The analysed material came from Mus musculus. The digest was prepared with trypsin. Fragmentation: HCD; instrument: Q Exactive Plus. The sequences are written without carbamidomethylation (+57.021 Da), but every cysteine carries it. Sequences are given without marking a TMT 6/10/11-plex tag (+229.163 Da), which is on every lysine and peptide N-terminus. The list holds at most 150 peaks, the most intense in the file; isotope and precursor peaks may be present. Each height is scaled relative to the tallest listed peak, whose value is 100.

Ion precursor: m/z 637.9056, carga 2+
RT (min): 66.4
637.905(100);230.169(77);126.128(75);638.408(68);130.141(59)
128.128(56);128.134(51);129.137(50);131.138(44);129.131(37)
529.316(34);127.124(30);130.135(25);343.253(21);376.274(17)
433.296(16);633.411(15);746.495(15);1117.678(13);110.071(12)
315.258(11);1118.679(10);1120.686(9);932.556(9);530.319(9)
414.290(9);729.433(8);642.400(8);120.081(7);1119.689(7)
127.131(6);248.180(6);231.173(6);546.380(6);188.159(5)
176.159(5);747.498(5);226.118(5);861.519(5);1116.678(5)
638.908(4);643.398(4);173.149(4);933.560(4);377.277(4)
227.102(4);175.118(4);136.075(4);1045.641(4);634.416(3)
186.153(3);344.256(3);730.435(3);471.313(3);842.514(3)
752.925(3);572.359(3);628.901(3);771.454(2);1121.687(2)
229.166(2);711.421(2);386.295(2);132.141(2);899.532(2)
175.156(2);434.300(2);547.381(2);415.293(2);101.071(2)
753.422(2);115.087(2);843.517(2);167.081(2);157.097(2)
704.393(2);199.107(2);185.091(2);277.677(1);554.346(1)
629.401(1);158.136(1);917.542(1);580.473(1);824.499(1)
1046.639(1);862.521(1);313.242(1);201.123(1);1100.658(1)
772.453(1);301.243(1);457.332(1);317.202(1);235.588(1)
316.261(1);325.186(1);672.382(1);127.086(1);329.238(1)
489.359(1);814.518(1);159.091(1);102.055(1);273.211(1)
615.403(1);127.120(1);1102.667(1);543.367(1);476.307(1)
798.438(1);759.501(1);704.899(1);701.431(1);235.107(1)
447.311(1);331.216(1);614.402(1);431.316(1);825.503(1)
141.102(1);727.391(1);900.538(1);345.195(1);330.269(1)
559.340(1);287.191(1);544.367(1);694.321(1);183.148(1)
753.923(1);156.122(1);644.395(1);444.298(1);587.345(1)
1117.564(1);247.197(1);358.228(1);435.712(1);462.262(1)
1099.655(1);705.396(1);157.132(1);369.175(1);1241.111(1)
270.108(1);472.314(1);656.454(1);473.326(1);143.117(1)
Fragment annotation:
- reporter, 126.13
- reporter, 127.12
- reporter, 127.12
- reporter, 127.13
- reporter, 128.13
- reporter, 128.13
- reporter, 129.13
- reporter, 129.14
- reporter, 130.14
- reporter, 130.14
- reporter, 131.14
- reporter M+1, 132.14
- int(IS), 201.12
- tag ion, 230.17
- tag ion M+1, 231.17
- a(1), 315.26
- a(1) M+1, 316.26
- b(1), 343.25
- b(1) M+1, 344.26
- y(1), 376.27
- y(1) M+1, 377.28
- a(2), 386.30
- b(2), 414.29
- b(2) M+1, 415.29
- y(2), 433.30
- y(2) M+1, 434.30
- b(3), 529.32
- b(3) M+1, 530.32
- y(3), 546.38
- y(3) M+1, 547.38
- a(4), 614.40
- y(4)-H2O, 615.40
- prec-H2O²⁺, 628.90
- prec-H2O²⁺ M+1, 629.40
- y(4), 633.41
- y(4) M+1, 634.42
- prec²⁺, 637.91
- prec²⁺ M+1, 638.41
- prec²⁺ M+2, 638.91
- b(4), 642.40
- b(4) M+1, 643.40
- b(4) M+2, 644.40
- b(5)-H2O, 711.42
- b(5), 729.43
- b(5) M+1, 730.44
- y(5), 746.50
- y(5) M+1, 747.50
- a(6), 814.52
- b(6)-H2O, 824.50
- b(6)-H2O M+1, 825.50
- b(6), 842.51
- b(6) M+1, 843.52
- y(6), 861.52
- y(6) M+1, 862.52
- b(7), 899.53
- b(7) M+1, 900.54
- y(7), 932.56
- y(7) M+1, 933.56
Candidate: LADISLGK
Chance of being right: 0.99
Alternatives: none
PTMs: only the fixed ones
Formula: C52[13C]8H105N11[15N]2O16
Calculated monoisotopic mass: 1273.8011 Da
Precursor error: -3.5 ppm
Neutral mass: 1273.797 Da